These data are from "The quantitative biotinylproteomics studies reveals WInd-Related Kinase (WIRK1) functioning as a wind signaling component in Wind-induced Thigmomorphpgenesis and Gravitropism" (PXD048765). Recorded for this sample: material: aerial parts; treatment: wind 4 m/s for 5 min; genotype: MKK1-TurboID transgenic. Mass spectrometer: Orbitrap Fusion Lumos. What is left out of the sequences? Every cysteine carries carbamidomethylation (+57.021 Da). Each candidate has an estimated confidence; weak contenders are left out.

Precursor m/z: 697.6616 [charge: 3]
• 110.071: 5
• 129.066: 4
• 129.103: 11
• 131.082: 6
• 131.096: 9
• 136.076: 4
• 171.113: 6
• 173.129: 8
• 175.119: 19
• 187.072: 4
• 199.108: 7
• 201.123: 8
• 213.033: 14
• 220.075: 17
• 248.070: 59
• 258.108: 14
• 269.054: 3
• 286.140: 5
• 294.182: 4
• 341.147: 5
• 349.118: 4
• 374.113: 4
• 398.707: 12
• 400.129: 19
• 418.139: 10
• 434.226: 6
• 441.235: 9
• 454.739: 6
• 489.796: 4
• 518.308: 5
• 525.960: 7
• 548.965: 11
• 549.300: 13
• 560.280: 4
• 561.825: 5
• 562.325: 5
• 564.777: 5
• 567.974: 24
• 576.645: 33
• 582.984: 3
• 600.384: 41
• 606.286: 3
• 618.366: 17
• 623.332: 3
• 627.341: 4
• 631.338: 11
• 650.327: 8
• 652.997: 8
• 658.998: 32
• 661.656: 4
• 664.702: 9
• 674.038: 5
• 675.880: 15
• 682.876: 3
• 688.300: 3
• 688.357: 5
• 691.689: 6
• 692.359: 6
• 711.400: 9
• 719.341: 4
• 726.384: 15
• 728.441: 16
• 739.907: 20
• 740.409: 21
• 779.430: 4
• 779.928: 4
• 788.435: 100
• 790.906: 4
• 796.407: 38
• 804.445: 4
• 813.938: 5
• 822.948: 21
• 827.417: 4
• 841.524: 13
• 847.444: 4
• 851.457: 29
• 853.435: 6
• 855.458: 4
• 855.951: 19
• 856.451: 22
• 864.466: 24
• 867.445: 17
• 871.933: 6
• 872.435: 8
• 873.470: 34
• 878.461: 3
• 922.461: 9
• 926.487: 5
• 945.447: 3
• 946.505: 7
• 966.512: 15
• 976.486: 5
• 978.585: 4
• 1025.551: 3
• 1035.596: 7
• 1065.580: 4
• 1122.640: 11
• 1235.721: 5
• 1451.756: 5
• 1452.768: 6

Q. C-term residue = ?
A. R, arginine.

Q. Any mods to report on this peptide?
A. Yes; phosphorylation on S4.

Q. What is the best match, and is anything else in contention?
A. SCTS[Phospho]PGADISGHLQPSLKR
Conf.: 99%

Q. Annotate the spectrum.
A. 110.071 imm(H), 129.066 internal GA, 173.129 internal IS-CO, 175.119 y1+, 187.072 internal AD, 201.123 internal IS, 220.075 a2+, 248.070 b2+, 269.054 internal TS[Phospho], 341.147 internal PGAD, 349.118 b3+, 418.139 b4-H3PO4+, 489.796 y8++, 518.308 y9++, 561.825 y10++, 562.325 y10++ M+1, 600.384 y5+, 618.366 y11++, 675.880 y12++, 711.400 y13++, 728.441 y6+, 739.907 y14++, 740.409 y14++ M+1, 779.430 y15-H2O++, 779.928 y15-NH3++, 788.435 y15++, 822.948 y16-H3PO4++, 841.524 y7+, 871.933 y16++, 872.435 y16++ M+1, 873.470 y17-H3PO4++, 922.461 y17++, 978.585 y8+, 1122.640 y10+, 1235.721 y11+

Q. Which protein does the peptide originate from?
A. Histone acetyltransferase HAC1 (HAC1, Q9C5X9), residues 753 to 771.

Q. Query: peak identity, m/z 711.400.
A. The ion y13++ accounts for m/z 711.400: the last 13 residues (ADISGHLQPSLKR), charge 2+.

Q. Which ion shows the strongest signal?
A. mz=788.435; ion=y15++; description=the last 15 residues (PGADISGHLQPSLKR), charge 2+